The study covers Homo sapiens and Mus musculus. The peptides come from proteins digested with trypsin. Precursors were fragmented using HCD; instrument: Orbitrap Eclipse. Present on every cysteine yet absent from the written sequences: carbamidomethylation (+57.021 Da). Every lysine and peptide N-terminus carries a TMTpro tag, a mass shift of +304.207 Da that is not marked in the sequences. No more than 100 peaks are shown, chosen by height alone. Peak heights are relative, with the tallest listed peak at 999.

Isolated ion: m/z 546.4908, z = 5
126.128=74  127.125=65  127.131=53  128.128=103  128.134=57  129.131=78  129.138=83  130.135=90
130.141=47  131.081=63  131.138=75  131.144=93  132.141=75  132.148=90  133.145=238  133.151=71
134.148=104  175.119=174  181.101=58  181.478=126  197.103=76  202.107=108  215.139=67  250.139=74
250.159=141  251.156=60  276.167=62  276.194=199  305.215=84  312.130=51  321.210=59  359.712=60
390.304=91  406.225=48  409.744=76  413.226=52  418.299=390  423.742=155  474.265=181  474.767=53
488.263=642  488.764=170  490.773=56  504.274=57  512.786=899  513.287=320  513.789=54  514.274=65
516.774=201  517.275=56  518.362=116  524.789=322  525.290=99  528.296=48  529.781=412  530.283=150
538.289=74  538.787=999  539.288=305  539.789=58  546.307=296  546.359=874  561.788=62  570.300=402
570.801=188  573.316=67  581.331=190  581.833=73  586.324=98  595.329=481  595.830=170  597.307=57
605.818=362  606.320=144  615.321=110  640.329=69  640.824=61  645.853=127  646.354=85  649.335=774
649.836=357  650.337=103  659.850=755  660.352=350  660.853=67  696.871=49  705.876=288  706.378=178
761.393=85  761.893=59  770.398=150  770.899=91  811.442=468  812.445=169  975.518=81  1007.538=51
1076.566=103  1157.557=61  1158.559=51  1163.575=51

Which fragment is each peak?
mz,ion
175.119,y1
276.167,y2
413.226,y3
514.274,y4
615.321,y5
811.442,y7
406.225,y7²⁺
512.786,y9²⁺
570.300,y10²⁺
605.818,y11²⁺
649.335,y12²⁺
705.876,y13²⁺
770.398,y14²⁺
359.712,b3²⁺
423.742,b5²⁺
975.518,b6
488.263,b6²⁺
1076.566,b7
538.787,b7²⁺
595.329,b8²⁺
659.850,b9²⁺
597.307,y5-H2O
1007.538,y9-NH3
504.274,y9-NH3²⁺
561.788,y10-NH3²⁺
640.329,y12-H2O²⁺
696.871,y13-H2O²⁺
761.393,y14-H2O²⁺
529.781,b7-H2O²⁺
586.324,b8-H2O²⁺
215.139,TL internal
305.215,intact tag
126.128,reporter
127.125,reporter
127.131,reporter
128.128,reporter
128.134,reporter
129.131,reporter
129.138,reporter
130.135,reporter
130.141,reporter
131.138,reporter
131.144,reporter
132.141,reporter
132.148,reporter
133.145,reporter
133.151,reporter
134.148,reporter
488.764,b6²⁺ 13C
513.287,y9²⁺ 13C
513.789,y9²⁺ 13C2
530.283,b7-H2O²⁺ 13C
539.288,b7²⁺ 13C
539.789,b7²⁺ 13C2
570.801,y10²⁺ 13C
595.830,b8²⁺ 13C
606.320,y11²⁺ 13C
649.836,y12²⁺ 13C
650.337,y12²⁺ 13C2
660.352,b9²⁺ 13C
660.853,b9²⁺ 13C2
706.378,y13²⁺ 13C
761.893,y14-H2O²⁺ 13C
770.899,y14²⁺ 13C
812.445,y7 13C

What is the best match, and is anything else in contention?
1. RQEGAETLELSADGRPVTTHTR [0.99]

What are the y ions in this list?
y1, y2, y3, y4, y5, y7, y9, y10, y11, y12, y13 and y14.

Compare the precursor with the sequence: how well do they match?
m/z (calc) = 546.4918; error = -1.8 ppm.